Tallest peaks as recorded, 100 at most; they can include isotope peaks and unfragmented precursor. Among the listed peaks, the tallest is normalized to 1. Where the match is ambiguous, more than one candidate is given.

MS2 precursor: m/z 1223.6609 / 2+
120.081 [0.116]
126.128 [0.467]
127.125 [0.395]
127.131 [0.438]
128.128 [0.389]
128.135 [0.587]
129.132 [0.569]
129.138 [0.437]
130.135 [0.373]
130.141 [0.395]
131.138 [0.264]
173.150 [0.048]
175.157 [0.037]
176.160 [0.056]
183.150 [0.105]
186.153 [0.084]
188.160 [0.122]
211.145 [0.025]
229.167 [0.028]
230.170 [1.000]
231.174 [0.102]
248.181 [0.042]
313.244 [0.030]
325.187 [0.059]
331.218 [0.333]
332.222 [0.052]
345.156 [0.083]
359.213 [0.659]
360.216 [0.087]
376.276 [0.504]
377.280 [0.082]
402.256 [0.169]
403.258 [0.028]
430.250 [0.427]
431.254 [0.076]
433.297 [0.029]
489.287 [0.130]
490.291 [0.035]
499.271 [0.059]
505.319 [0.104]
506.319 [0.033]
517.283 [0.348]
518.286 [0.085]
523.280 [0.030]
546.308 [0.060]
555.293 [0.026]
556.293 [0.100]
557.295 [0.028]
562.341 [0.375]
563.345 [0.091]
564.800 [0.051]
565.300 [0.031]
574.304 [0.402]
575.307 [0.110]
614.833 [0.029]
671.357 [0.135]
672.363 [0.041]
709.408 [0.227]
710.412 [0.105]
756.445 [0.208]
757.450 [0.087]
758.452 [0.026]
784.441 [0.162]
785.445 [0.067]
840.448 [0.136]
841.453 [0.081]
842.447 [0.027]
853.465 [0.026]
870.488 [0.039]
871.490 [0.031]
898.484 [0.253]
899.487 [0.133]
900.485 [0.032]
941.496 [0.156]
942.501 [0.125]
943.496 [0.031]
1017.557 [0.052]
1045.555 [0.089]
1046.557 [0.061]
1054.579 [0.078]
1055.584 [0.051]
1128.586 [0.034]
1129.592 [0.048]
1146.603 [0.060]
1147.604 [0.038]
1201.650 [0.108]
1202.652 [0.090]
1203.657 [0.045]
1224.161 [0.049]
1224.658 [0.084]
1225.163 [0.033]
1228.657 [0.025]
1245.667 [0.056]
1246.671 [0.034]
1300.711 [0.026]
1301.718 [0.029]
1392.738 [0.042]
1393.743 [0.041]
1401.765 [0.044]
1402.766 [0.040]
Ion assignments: 120.081 immonium F, 126.128 tag reporter, 127.125 tag reporter, 127.131 tag reporter, 128.128 tag reporter, 128.135 tag reporter, 129.132 tag reporter, 129.138 tag reporter, 130.135 tag reporter, 130.141 tag reporter, 131.138 tag reporter, 183.150 int PI-CO, 211.145 int PI, 230.170 cleaved tag, 231.174 cleaved tag 13C, 325.187 int PIN, 331.218 a1+, 332.222 a1+ 13C, 359.213 b1+, 360.216 b1+ 13C, 376.276 y1+, 377.280 y1+ 13C, 402.256 a2+, 403.258 a2+ 13C, 430.250 b2+, 431.254 b2+ 13C, 489.287 a3+, 490.291 a3+ 13C, 499.271 b3-H2O+, 505.319 y2+, 506.319 y2+ 13C, 517.283 b3+, 518.286 b3+ 13C, 546.308 a4+, 556.293 b4-H2O+, 557.295 b4-H2O+ 13C, 562.341 y3+, 563.345 y3+ 13C, 574.304 b4+, 575.307 b4+ 13C, 671.357 b5+, 672.363 b5+ 13C, 709.408 y4+, 710.412 y4+ 13C, 756.445 a6+, 757.450 a6+ 13C, 758.452 a6+ 13C2, 784.441 b6+, 785.445 b6+ 13C, 840.448 y5+, 841.453 y5+ 13C, 870.488 a7+, 871.490 a7+ 13C, 898.484 b7+, 899.487 b7+ 13C, 900.485 b7+ 13C2, 941.496 y6+, 942.501 y6+ 13C, 1017.557 a8+, 1045.555 b8+, 1046.557 b8+ 13C, 1054.579 y7+, 1055.584 y7+ 13C, 1128.586 b9-H2O+, 1146.603 b9+, 1147.604 b9+ 13C, 1201.650 y8+, 1202.652 y8+ 13C, 1203.657 y8+ 13C2, 1245.667 b10+, 1246.671 b10+ 13C, 1300.711 y9+, 1301.718 y9+ 13C, 1392.738 b11+, 1393.743 b11+ 13C, 1401.765 y10+, 1402.766 y10+ 13C
Putative peptide: (tmt)-EASGPINFTVFLTMFGEK(tmt) [very high]
Mods: a TMT 6/10/11-plex tag on the N-terminus and a TMT 6/10/11-plex tag on K18 | Elemental formula: C108[13C]8H178N22[15N]2O31S | Monoisotopic mass: 2445.3020 Da | Mass error: +2.2 ppm | Share of listed intensity explained: 93%

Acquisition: The material is from Mus musculus. Recorded for this sample: strain: C57BL/6 background; material: tibialis anterior muscle; health: mixed: healthy and Duchenne muscular dystrophy models; multiplexed genotypes: wild type, mdx, mdx52 (3 mice each); fraction: IEF fraction 27. Proteins were cut into peptides with trypsin. Fragmentation: HCD; instrument: Q Exactive.